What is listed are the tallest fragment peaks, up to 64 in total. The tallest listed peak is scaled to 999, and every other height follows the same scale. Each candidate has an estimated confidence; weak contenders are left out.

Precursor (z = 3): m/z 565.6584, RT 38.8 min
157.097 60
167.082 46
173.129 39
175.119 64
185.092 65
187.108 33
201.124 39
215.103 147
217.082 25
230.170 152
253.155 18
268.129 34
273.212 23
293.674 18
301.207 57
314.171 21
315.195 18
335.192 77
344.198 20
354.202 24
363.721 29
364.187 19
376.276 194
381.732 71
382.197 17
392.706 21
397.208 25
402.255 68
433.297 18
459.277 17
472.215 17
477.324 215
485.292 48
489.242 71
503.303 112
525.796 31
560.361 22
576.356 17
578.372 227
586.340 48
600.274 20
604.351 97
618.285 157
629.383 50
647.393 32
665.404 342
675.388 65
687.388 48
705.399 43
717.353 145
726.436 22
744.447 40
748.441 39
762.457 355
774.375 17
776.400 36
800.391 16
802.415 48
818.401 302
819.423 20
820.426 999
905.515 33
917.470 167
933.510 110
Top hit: [TMT6plex]-ATTTTDLPSTTK[TMT6plex]
Match confidence: 0.99
PTMs: a TMT 6/10/11-plex tag on the N-terminus and a TMT 6/10/11-plex tag on K12 | Formula: C67[13C]8H129N15[15N]2O26 | Calculated mass: 1693.9504 Da | Mass error: +1.8 ppm | Explained intensity: 66% | Bonds covered: 11 of 11 | From protein: GH07049p (Dmel\CG6409, Q9VTC3) | Residues: 302-313 | Organism: Drosophila melanogaster
Peaks accounted for: PS-CO internal (157.097) | PS-H2O internal (167.082) | PS internal (185.092) | TD internal (217.082) | intact tag (230.170) | a1 (273.212) | b1 (301.207) | y1 (376.276) | y5^2 (381.732) | b2 (402.255) | y2 (477.324) | b3-H2O (485.292) | b3 (503.303) | y3-H2O (560.361) | a4 (576.356) | y3 (578.372) | b4-H2O (586.340) | b4 (604.351) | y4-H2O (647.393) | y4 (665.404) | b5-H2O (687.388) | b5 (705.399) | y5-H2O (744.447) | y5 (762.457) | b6-H2O (802.415) | b6 (820.426) | a7 (905.515) | b7 (933.510)

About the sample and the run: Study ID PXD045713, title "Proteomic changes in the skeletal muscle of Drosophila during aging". Sample organism: Drosophila melanogaster. Sample details: run type: fraction series; strain: w1118; material: thorax (skeletal muscle), male; mixed conditions: age 1 week and 8 weeks; fraction: 14. The sample was digested using trypsin. These are HCD spectra acquired on Orbitrap Fusion.